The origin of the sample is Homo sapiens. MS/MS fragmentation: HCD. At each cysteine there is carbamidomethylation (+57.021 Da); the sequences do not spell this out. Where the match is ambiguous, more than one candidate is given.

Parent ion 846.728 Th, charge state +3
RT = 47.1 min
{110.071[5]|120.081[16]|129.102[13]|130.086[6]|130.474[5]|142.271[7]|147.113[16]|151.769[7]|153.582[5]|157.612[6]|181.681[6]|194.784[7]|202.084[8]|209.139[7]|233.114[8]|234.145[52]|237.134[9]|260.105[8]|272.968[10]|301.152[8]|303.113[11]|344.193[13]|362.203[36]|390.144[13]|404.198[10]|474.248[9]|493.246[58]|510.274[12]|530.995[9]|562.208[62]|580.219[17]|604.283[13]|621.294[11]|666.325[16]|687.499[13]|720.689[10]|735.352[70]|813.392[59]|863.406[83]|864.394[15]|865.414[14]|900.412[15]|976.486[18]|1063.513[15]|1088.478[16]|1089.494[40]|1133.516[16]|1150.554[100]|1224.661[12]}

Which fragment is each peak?
- immonium H, 110.071
- immonium F, 120.081
- y1-18, 129.102
- y1-17, 130.086
- y1, 147.113
- int(NS), 202.084
- a2, 209.139
- y2, 234.145
- b2, 237.134
- int(QM), 260.105
- int(NSV), 301.152
- int(GMN), 303.113
- y3-18, 344.193
- y3, 362.203
- int(SGMN), 390.144
- y4, 493.246
- y5-17, 604.283
- y5, 621.294
- b7, 666.325
- y6, 735.352
- b8, 813.392
- y7, 863.406
- b9, 900.412
- y8, 976.486
- y9, 1063.513
- b11, 1088.478
- y10-17, 1133.516
- y10, 1150.554

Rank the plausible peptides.
- HVGSGDLFSGMNSVSSIQNQMQSK - near certain, 99%

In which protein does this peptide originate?
CDC42 small effector protein 2 (CDC42SE2, Q9NRR3), residues 40 to 63.

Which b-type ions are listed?
b2, b7, b8, b9 and b11.

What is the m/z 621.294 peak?
Identity of m/z 621.294: y5 - the last 5 residues (QMQSK), charge 1+.

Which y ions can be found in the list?
y1, y2, y3, y4, y5, y6, y7, y8, y9 and y10.